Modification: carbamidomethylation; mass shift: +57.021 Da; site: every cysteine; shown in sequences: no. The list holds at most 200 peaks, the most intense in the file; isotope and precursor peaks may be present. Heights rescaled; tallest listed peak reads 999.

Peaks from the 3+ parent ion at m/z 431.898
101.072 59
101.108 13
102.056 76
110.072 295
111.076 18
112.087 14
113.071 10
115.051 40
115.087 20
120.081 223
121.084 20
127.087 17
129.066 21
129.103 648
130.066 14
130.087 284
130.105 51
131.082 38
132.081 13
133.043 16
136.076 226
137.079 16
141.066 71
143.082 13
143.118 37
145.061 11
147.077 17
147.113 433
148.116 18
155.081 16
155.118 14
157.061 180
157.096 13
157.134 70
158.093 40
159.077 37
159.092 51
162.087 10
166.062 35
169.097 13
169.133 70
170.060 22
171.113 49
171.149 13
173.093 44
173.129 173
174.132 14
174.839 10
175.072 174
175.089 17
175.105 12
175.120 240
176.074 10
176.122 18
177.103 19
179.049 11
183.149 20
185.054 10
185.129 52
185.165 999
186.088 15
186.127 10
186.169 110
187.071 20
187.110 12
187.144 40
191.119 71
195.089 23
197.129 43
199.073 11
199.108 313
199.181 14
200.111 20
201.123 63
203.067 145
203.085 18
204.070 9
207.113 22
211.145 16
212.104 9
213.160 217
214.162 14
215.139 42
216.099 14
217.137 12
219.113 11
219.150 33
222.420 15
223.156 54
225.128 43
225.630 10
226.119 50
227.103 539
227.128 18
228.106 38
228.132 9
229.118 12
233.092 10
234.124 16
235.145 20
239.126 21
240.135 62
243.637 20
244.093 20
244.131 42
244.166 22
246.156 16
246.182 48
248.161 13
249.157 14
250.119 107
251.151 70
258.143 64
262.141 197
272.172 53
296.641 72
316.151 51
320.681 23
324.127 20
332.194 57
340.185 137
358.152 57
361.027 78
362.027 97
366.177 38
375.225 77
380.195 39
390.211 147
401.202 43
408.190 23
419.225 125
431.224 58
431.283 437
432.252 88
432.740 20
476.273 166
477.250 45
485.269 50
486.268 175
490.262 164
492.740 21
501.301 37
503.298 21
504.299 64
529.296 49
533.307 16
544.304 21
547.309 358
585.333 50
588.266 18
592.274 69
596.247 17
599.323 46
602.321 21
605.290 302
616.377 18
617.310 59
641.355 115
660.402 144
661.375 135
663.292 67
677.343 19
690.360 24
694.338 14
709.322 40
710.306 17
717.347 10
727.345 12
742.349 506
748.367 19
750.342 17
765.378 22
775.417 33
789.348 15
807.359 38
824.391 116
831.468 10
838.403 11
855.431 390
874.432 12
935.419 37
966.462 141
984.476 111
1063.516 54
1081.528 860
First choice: IVPELHDASGQK
Probability: 0.99
PTMs: none
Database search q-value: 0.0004
Measured neutral mass: 1292.672 Da
Peptide ends: one end was not made by the enzyme
Stretches of unproven order: I1-V2, G10-Q11
Matched peaks: 101.072 is immonium Q; 101.108 is immonium K; 102.056 is immonium E; 110.072 is immonium H; 111.076 is immonium H 13C; 129.103 is y1-H2O; 130.087 is y1-NH3; 130.105 is y1-H2O 13C; 147.113 is y1; 148.116 is y1 13C; 185.165 is a2; 186.169 is a2 13C; 213.160 is b2; 214.162 is b2 13C; 216.099 is int(ASG); 258.143 is y2-NH3; 332.194 is y3; 340.185 is int(PEL); 366.177 is int(LHD); 380.195 is int(ELH); 419.225 is y4; 490.262 is y5; 492.740 is y9++; 588.266 is y6-NH3; 592.274 is int(PELHD); 605.290 is y6; 742.349 is y7; 838.403 is y8-NH3; 855.431 is y8; 966.462 is y9-H2O; 984.476 is y9; 1063.516 is y10-H2O; 1081.528 is y10

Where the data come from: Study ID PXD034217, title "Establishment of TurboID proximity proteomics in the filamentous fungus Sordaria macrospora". Sampled organism(s): Sordaria macrospora. Recorded for this sample: material: mycelium; medium: Sordaria Westergaard's medium with 50 nM biotin and 40 mg/L arginine; time: 4 days growth; treatment: biotin boost 10 µM, 30 min; extract: biotin affinity purification (Strep-Tactin). Protein digestion was performed with trypsin. The experiment used Q Exactive HF as its mass spectrometer. These are deconvoluted peaks, so an ion of higher charge, the precursor included, can appear at its 1+ m/z.